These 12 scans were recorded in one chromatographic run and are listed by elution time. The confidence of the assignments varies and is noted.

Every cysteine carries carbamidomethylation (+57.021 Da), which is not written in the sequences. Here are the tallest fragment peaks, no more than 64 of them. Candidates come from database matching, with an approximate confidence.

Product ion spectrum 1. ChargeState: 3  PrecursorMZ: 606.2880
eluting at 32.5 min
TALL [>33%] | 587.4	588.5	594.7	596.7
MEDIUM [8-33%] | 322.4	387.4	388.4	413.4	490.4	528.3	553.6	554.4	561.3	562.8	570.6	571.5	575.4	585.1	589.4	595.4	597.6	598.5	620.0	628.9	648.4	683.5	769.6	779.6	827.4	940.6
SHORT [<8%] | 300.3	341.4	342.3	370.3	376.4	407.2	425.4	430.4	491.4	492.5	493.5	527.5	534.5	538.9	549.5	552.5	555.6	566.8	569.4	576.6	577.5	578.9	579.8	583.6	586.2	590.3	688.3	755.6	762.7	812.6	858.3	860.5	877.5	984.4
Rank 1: TPIIEEEQN[+0.9840]NSANTQK - 0.75; alternatively TPIIEEEQNN[+0.9840]SANTQK - 0.10
These differ only in where the modification sits.
From protein: Oxidation resistance protein 1 (Oxr1, Q4KMM3)
Organism: Mus musculus
Matched peaks for the first candidate: 376.4 [y3], 425.4 [b4], 490.4 [y4], 528.3 [b9++], 554.4 [b5], 561.3 [y5], 620.0 [b11-H2O++], 628.9 [b11++], 648.4 [y6], 683.5 [b6], 812.6 [b7], 877.5 [y8], 940.6 [b8]

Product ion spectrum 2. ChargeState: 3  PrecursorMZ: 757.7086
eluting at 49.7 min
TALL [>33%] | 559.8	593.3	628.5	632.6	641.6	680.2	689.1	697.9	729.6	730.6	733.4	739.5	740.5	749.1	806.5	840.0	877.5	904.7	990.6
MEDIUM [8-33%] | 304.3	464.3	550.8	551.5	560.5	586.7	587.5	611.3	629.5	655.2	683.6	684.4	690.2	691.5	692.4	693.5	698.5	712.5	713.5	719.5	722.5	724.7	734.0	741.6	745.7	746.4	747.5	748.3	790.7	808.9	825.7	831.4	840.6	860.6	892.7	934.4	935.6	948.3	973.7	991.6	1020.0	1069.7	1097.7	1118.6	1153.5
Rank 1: RFVSQTN[+0.9840]GNLYIANVESSDR - 0.75; alternatively RFVSQTNGN[+0.9840]LYIANVESSDR - 0.15; alternatively RFVSQ[+0.9840]TNGNLYIANVESSDR - 0.05
These differ only in where the modification sits.
From protein: Contactin-1 (Cntn1, P12960)
Organism: Mus musculus
Matched peaks for the first candidate: 304.3 [b2], 464.3 [y4], 559.8 [b10++], 593.3 [y5], 641.6 [b11++], 689.1 [b12-H2O++], 692.4 [y6], 693.5 [y6 isotope], 697.9 [b12++], 719.5 [y13++ or b6], 724.7 [b13-H2O++], 733.4 [b13++], 790.7 [b14++], 806.5 [y7], 840.0 [b15++], 877.5 [y8], 904.7 [b16++], 948.3 [b17++], 990.6 [y9], 1118.6 [b10], 1153.5 [y10]

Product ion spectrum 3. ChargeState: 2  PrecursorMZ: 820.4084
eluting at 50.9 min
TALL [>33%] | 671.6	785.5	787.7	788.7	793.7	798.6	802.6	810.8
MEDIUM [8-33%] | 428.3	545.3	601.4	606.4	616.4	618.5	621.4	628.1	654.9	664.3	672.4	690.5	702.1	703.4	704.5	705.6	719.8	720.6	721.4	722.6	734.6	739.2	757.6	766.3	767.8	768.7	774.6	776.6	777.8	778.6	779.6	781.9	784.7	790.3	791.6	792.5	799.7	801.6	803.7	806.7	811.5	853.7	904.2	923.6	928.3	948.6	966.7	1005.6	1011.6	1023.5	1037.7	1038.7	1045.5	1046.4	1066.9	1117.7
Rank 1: no peptide assigned

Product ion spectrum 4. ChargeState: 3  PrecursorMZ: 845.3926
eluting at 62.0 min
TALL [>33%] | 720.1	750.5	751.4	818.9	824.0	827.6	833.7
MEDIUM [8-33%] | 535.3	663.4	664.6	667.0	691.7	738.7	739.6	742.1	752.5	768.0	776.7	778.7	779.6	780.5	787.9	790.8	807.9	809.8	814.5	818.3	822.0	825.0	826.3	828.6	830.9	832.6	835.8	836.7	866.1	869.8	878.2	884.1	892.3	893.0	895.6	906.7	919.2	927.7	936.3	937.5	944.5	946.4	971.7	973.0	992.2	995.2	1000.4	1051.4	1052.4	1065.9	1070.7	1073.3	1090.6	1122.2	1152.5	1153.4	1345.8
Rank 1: YKYPN[+0.9840]ISCELLTSDVSQMNDR - 0.75; alternatively YKYPNISCELLTSDVSQMNDR with an M+1 precursor - 0.10; alternatively YKYPNISCELLTSDVSQ[+0.9840]MNDR - 0.05
From protein: Serine/threonine-protein phosphatase 6 regulatory subunit 3 (Ppp6r3, Q922D4)
Organism: Mus musculus
Matched peaks for the first candidate: 535.3 [y4], 663.4 [y5], 750.5 [y6], 780.5 [b6], 884.1 [b15-H2O++], 893.0 [b15++], 946.4 [y8-H2O], 1000.4 [b17++], 1051.4 [y9], 1052.4 [y9 isotope], 1122.2 [y19++], 1152.5 [y10]

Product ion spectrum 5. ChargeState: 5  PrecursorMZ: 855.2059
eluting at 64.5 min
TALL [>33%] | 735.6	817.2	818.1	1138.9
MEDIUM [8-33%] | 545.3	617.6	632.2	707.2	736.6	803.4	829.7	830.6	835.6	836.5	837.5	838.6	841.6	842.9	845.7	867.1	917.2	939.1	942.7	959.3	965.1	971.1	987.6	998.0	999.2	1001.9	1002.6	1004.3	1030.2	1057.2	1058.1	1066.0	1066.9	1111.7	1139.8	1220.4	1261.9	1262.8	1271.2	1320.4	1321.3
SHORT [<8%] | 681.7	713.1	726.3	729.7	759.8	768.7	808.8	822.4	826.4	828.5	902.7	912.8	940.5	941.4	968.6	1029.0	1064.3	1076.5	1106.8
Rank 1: GPLGDSHLGEIWVSSPHN[+0.9840]ATGYYTVYGEETLHADHFSAR - 0.35; alternatively GPLGDSHLGEIWVSSPHNATGYYTVYGEETLHADHFSAR with an M+1 precursor - 0.05
Matched peaks for the first candidate: 735.6 [y13++], 768.7 [b15++], 803.4 [y7], 817.2 [b16++ or y14++], 940.5 [y8], 1004.3 [y27+++], 1029.0 [b20++], 1076.5 [b11], 1111.7 [b31+++], 1138.9 [b22++], 1271.2 [b24++]

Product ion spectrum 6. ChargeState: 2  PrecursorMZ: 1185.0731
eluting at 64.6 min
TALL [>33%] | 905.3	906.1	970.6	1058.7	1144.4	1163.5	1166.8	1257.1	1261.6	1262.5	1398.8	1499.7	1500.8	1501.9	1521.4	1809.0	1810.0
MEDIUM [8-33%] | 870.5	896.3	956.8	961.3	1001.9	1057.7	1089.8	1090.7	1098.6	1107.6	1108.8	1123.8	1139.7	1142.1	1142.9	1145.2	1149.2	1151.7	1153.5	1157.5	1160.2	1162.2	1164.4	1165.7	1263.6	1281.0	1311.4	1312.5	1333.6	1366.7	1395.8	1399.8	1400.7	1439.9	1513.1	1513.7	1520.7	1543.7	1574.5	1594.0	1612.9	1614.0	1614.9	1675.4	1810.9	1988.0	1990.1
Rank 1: TAEEEPVITHGFTMTTEISFK with an M+1 precursor - 0.99
Mods: none
Calculated monoisotopic mass: 2367.1304 Da
Bonds covered: 9 of 20
Matched peaks: 905.3 [y16++], 970.6 [b9], 1057.7 [y9], 1098.6 [y19++], 1107.6 [b10], 1108.8 [b10 isotope], 1261.6 [y11], 1262.5 [y11 isotope], 1398.8 [y12], 1399.8 [y12 isotope], 1499.7 [y13], 1500.8 [y13 isotope], 1543.7 [b14], 1612.9 [y14], 1614.0 [y14 isotope], 1809.0 [y16], 1810.0 [y16 isotope], 1988.0 [b18]

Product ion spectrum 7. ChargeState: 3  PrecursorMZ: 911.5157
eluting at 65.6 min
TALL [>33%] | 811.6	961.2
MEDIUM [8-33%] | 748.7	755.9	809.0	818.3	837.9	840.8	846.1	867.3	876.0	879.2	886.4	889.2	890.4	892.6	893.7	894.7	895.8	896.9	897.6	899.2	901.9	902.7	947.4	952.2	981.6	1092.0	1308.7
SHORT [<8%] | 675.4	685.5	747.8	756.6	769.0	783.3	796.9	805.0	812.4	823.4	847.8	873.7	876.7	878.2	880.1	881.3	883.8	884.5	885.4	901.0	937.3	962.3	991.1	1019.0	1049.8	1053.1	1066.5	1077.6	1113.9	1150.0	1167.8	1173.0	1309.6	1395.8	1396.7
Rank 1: KVLGDTLLTKPVDIAADGLPSPNQLR with an M+1 precursor - 0.75
Matched peaks: 747.8 [b14++], 811.6 [y7], 812.4 [y7 isotope], 840.8 [b8], 867.3 [b17-H2O++], 876.0 [b17++], 895.8 [b18-H2O++ or y17++], 952.2 [b19-H2O++], 961.2 [b19++], 981.6 [y9]

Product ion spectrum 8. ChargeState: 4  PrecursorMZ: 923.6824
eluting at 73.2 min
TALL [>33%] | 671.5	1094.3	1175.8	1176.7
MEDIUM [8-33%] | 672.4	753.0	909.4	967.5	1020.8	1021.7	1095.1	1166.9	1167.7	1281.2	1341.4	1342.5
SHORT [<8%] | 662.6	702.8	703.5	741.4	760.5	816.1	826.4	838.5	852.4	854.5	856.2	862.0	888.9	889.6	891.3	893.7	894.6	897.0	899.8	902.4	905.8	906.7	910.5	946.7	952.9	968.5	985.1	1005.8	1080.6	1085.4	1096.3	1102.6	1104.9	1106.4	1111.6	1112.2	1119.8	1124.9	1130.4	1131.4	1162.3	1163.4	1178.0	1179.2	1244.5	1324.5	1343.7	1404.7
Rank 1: LFVFGLQGDVAEQPRPDVAFYPNYDDCDSVEK with an M+1 precursor - 0.85
Mods: only the fixed ones
Calculated monoisotopic mass: 3689.6984 Da
Bonds covered: 9 of 31
From protein: Trafficking protein particle complex subunit 9 (Trappc9, Q3U0M1)
Organism: Mus musculus
Matched peaks: 671.5 [y11++], 753.0 [y12++], 852.4 [y7], 967.5 [y8], 968.5 [y8 isotope], 985.1 [b18++], 1020.8 [b19++], 1094.3 [b20++], 1130.4 [y9], 1131.4 [y9 isotope], 1166.9 [b21-H2O++], 1175.8 [b21++], 1244.5 [y10], 1281.2 [b23++], 1341.4 [y11], 1342.5 [y11 isotope], 1404.7 [b13]

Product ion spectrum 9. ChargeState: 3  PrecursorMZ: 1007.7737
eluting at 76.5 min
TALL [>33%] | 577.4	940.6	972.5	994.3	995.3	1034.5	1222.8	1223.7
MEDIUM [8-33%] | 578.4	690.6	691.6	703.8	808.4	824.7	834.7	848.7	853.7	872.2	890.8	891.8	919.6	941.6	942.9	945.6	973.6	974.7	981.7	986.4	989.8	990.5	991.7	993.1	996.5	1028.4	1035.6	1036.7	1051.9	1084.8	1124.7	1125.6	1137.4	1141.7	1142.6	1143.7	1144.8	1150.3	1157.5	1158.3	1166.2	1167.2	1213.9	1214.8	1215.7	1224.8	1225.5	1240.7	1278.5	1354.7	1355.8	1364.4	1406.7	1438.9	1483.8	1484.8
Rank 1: TDDKICDADPFQMENVQ[+0.9840]CYLPDAFK - 0.45; alternatively TDDKICDADPFQMENVQCYLPDAFK with an M+1 precursor - 0.25; alternatively TDDKICDADPFQMEN[+0.9840]VQCYLPDAFK - 0.20
From protein: Adhesion G protein-coupled receptor L1 (Adgrl1, Q80TR1)
Organism: Mus musculus
Matched peaks for the first candidate: 577.4 [y5], 578.4 [y5 isotope], 690.6 [y6], 691.6 [y6 isotope], 703.8 [b12++], 808.4 [y13++], 853.7 [y7], 890.8 [b15++], 919.6 [b8], 940.6 [b16++], 994.3 [y16++], 1034.5 [b9], 1035.6 [b9 isotope], 1051.9 [y17++], 1225.5 [y20++], 1278.5 [b11], 1355.8 [y11], 1406.7 [b12]

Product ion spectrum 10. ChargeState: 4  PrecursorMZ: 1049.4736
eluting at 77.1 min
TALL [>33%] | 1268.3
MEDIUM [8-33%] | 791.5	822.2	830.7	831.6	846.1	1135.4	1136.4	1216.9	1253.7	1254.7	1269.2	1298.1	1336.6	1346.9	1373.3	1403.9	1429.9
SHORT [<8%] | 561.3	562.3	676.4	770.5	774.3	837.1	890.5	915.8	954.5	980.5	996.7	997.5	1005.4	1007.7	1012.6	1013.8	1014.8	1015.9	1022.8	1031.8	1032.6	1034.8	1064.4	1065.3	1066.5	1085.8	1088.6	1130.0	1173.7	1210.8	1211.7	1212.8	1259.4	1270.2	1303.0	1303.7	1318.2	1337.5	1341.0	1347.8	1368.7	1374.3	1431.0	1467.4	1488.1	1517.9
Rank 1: SCIHNFM[+15.9949]ATPEFLINDYTHNIPLIDDTDVDENEER with an M+1 precursor - 0.65; alternatively SCIHNFM[+15.9949]ATPEFLIN[+0.9840]DYTHNIPLIDDTDVDENEER - 0.15; alternatively SCIHN[+0.9840]FM[+15.9949]ATPEFLINDYTHNIPLIDDTDVDENEER - 0.10
The extra dalton could be deamidation or an isotope peak.
From protein: Calcium-transporting ATPase (Atp2b3, Q0VF55)
Organism: Mus musculus
Matched peaks for the first candidate: 676.4 [y5], 791.5 [y6], 830.7 [y14++ or b14-H2O++], 846.1 [b21+++], 890.5 [y7], 1005.4 [y8], 1012.6 [y17++], 1135.4 [b29+++ or y19-H2O++], 1211.7 [b20++], 1216.9 [b31+++], 1268.3 [b21++], 1336.6 [y11], 1337.5 [y11 isotope], 1373.3 [b23++], 1429.9 [b24++]

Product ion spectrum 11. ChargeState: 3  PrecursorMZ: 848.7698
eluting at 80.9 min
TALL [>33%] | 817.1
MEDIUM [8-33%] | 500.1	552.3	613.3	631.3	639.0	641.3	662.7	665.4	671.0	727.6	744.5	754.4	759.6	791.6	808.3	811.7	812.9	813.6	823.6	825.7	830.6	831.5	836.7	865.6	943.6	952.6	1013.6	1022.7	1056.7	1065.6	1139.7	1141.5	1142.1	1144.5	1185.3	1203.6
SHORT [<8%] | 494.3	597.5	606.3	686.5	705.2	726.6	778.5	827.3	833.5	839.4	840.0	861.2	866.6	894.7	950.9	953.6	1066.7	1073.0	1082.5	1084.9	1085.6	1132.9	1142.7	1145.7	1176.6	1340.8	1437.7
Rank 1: LAEDEIHWDSVIIQASTM[+15.9949]IISR with an M+1 precursor - 0.40; alternatively FLNRSSQESLDIKEGRPSMPPR - 0.20
Another sequence also explains some of the peaks.
Matched peaks for the first candidate: 808.3 [b7], 823.6 [y7], 825.7 [b14++], 861.2 [b15++], 1022.7 [y9], 1141.5 [b20++], 1185.3 [b21++]

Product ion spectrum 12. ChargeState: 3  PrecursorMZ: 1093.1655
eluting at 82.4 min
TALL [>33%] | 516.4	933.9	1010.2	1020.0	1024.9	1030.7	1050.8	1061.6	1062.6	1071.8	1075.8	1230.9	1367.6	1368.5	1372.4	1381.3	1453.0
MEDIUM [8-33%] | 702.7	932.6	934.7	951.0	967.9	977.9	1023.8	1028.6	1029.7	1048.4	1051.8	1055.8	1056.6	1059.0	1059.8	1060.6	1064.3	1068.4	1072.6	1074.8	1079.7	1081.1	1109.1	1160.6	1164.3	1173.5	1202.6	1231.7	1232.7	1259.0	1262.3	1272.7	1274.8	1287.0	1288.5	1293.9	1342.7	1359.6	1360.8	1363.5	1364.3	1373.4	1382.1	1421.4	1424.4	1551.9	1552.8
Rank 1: LSTAGLFQTDCEHADSLAQ[+0.9840]AVEDDWPPFR - 0.35; alternatively LSTAGLFQTDCEHADSLAQAVEDDWPPFR with an M+1 precursor - 0.25; alternatively LSTAGLFQ[+0.9840]TDCEHADSLAQAVEDDWPPFR - 0.10
Matched peaks for the first candidate: 516.4 [y4], 702.7 [y5], 932.6 [y7], 1050.8 [b20-H2O++], 1055.8 [y28+++], 1061.6 [y8], 1109.1 [b21++], 1160.6 [y9], 1173.5 [b22++], 1230.9 [y21++], 1342.7 [y11-H2O], 1421.4 [b26-H2O++], 1453.0 [y25++]

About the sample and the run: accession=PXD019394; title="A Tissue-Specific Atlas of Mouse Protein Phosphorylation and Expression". The sample was obtained from Mus musculus. Conditions of this sample: run type: fraction series; material: brain; extract: whole proteome, in-gel tryptic digest; fraction: 4. The proteins had been digested by trypsin. These are CID spectra acquired on LTQ Orbitrap. Low-resolution MS/MS; allow 0.5 m/z on fragment masses.